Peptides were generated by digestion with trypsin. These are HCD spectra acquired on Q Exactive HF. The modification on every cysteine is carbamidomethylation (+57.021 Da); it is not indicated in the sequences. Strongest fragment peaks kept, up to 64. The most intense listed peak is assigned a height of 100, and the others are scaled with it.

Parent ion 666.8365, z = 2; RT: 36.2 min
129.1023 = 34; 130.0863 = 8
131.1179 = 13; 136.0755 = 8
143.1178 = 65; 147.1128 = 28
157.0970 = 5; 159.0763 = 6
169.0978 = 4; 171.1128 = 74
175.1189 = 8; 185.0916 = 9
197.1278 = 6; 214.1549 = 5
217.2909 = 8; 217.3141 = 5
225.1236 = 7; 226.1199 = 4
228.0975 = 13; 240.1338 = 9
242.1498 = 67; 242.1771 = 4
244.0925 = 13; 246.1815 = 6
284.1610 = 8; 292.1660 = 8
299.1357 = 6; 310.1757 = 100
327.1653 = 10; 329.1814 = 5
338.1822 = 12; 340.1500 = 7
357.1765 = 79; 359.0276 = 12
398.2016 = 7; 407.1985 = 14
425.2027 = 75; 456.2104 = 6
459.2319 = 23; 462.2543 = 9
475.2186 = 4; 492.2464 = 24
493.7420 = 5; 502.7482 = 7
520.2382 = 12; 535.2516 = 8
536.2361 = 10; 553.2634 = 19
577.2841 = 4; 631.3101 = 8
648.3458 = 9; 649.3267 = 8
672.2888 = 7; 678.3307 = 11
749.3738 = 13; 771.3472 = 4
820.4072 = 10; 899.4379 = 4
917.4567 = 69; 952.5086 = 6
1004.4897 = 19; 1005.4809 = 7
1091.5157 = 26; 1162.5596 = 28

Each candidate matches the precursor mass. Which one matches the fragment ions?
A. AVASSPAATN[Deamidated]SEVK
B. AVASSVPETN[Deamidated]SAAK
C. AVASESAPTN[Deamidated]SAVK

A

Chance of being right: 99%
Fragment matches:
- b2, 171.1128
- y9, 917.4567
- b3, 242.1498
- a2, 143.1178
- y1-H2O, 129.1023
- y1, 147.1128
- y12, 1162.5596
- y11, 1091.5157
- y9 2+, 459.2319
- y10, 1004.4897
- y7, 749.3738
- y6, 678.3307
- y8, 820.4072
- int SPAA, 327.1653
- y4, 462.2543
- int SP, 185.0916
- int PAA, 240.1338
- y1-NH3, 130.0863
- y10 2+, 502.7482
- b5-H2O, 398.2016
- y2, 246.1815
- int AS, 159.0763
- int PAATN[Deamidated], 456.2104
- y10-H2O 2+, 493.7420
- a3, 214.1549
- b4, 329.1814
- int SP-CO, 157.0970
- y5, 577.2841
- int PA, 169.0978